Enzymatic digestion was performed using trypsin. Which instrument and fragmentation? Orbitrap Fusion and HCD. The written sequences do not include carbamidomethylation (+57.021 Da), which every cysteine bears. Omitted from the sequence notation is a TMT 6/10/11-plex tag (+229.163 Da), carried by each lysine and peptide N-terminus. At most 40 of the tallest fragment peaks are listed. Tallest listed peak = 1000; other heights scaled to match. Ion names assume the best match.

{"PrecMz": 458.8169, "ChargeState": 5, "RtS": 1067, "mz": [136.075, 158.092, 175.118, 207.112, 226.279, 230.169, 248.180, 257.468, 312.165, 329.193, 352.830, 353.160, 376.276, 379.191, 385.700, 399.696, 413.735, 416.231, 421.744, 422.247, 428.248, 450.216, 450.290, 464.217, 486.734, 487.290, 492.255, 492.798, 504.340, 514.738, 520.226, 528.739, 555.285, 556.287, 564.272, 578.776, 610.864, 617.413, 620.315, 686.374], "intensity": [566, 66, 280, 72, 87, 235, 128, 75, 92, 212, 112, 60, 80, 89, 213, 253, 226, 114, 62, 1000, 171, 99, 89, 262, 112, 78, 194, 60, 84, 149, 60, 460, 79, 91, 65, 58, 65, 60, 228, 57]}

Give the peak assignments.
{"y1 +R": 175.118, "y3 +PG": 329.193, "y4 +Y": 492.255, "y5 +Q": 620.315, "y6++ +H": 379.191, "y9++ +AGS": 486.734, "b4++": 399.696, "b5++ +E": 464.217, "b6++ +E": 528.739, "b6+++": 352.830, "y1-NH3": 158.092, "y3-NH3": 312.165, "b6-NH3++": 520.226, "Imm-Y": 136.075, "whole tag": 230.169}

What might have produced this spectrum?
RDCHEEVYAGSHQYPGR
Estimated probability: 0.99

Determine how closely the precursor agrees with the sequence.
Referenced to the computed m/z of 458.8182, the error is -2.9 ppm.

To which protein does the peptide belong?
Golgi resident protein GCP60 (ACBD3, Q9H3P7), residues 485 to 501.

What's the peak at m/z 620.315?
mz=620.315; ion=y5; description=the last 5 residues (QYPGR), charge 1+

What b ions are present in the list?
b4, b5 and b6.